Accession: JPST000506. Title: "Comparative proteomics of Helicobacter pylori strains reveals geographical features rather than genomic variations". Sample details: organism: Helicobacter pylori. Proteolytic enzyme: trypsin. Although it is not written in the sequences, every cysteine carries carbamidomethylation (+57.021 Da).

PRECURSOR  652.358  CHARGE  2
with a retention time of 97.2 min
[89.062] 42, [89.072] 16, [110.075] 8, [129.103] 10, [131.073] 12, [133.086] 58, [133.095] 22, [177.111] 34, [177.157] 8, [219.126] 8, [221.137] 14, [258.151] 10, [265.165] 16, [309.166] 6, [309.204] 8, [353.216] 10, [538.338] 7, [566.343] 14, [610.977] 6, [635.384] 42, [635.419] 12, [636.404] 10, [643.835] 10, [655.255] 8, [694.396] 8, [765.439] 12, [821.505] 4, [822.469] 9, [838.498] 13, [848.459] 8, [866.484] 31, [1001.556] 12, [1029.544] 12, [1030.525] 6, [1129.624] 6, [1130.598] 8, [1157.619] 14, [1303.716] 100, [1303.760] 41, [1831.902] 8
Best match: no reliable match
Precursor neutral mass: 1302.701 Da